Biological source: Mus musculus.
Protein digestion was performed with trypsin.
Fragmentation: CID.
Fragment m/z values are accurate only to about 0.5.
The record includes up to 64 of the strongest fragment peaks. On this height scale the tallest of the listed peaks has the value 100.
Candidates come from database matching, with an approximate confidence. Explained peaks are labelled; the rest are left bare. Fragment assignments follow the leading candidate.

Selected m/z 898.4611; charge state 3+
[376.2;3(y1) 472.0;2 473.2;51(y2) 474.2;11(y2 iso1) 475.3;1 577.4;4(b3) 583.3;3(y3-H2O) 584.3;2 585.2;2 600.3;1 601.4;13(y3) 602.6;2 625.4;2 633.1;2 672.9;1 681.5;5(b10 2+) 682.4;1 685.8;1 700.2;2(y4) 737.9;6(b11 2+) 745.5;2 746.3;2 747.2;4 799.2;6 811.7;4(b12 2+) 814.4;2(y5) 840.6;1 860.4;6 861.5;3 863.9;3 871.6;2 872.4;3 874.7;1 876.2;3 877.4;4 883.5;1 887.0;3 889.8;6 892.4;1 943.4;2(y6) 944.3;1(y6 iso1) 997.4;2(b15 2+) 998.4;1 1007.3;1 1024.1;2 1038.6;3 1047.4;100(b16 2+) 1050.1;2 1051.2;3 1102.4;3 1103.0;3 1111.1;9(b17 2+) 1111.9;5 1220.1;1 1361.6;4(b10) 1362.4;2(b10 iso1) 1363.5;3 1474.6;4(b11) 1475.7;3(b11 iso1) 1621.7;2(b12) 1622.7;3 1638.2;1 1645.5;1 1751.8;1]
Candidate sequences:
1) (tmt)-FAEPDSEENILFEENVQPK(tmt) 99%
Calculated monoisotopic mass: 2692.3638 Da | Backbone bonds with an ion: 10 of 18 | Source protein: Son of sevenless homolog 1 (Sos1, Q62245) | Protein positions: 577-595 | Species: Mus musculus | Precursor neutral mass: 2692.361 Da | Order taken from the database: F1-E3, P4-I10